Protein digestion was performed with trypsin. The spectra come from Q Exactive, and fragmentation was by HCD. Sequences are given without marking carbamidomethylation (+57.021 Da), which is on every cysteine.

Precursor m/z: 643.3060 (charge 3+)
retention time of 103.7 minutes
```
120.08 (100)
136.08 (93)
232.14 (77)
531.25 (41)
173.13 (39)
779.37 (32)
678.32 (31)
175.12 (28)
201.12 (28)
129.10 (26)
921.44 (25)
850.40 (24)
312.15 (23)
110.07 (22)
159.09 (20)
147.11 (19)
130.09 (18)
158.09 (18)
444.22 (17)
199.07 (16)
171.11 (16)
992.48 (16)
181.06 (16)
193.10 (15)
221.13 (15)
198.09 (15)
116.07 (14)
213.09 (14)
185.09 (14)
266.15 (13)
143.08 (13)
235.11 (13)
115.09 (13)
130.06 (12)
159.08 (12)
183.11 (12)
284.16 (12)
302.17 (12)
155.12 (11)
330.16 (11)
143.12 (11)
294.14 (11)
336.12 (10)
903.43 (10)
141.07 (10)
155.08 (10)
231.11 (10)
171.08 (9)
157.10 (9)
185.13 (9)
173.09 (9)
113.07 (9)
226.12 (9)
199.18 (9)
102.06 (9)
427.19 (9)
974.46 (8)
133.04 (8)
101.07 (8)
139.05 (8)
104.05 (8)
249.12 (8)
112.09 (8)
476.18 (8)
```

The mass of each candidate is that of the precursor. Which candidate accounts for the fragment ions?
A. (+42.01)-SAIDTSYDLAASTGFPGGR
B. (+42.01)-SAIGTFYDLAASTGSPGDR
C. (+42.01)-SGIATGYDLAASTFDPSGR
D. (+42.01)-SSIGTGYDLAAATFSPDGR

D, that is, (+42.01)-SSIGTGYDLAAATFSPDGR.

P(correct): 99%
Identified fragments:
y1	175.12
y2	232.14
y4	444.22
y5	531.25
y6	678.32
y7	779.37
y8	850.40
y9	921.44
y10	992.48
b3	330.16
y1-NH3	158.09
y4-NH3	427.19
y9-H2O	903.43
y10-H2O	974.46
b2-H2O	199.07
b3-H2O	312.15
a1	102.06
a3	302.17
internal AA-CO	115.09
internal GT-H2O	141.07
internal AA	143.08
internal IG-CO	143.12
internal AT-H2O	155.08
internal SP-CO	157.10
internal GT	159.08
internal IG	171.11
internal AT	173.09
internal SI-CO	173.13
internal SI-H2O	183.11
internal SP	185.09
internal LA	185.13
internal SI	201.12
internal PD	213.09
internal TF-CO	221.13
internal TF-H2O	231.11
internal FS	235.11
internal TF	249.12
internal GYD	336.12
immonium R-NH3	112.09
immonium F	120.08
immonium Y	136.08